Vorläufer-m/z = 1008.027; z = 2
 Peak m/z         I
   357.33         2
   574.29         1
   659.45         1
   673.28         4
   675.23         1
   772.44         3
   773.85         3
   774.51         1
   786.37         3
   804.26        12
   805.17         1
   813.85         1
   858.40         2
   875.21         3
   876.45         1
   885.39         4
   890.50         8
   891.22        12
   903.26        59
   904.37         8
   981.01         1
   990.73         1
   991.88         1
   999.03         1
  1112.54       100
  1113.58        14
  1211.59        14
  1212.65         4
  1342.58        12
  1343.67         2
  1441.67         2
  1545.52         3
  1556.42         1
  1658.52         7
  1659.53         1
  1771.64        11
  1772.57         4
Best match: VMVEDVMVPDSTEILLPK
Probability correct: 99%
Modified residues: none | Molecular formula: C89H151N19O29S2 | Matched intensity: 86% | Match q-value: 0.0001 | Neutral mass: 2014.039 Da | Stretches of unproven order: V1-V6, P9-I14, P17-K18
Marked peaks: {"b6": 673.28, "b7-H2O": 786.37, "b7": 804.26, "b7 13C": 805.17, "a8": 875.21, "b8-H2O": 885.39, "b8": 903.26, "b8 13C": 904.37, "y10": 1112.54, "y10 13C": 1113.58, "y11": 1211.59, "y11 13C": 1212.65, "y12": 1342.58, "y12 13C": 1343.67, "b14": 1545.52, "b15": 1658.52, "b15 13C": 1659.53, "b16": 1771.64, "b16 13C": 1772.57}

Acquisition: Species listed for the study: Bathymodiolus thermophilus and Bathymodiolus azoricus. The peptides result from digestion with trypsin. Fragment tolerance: 0.5 m/z.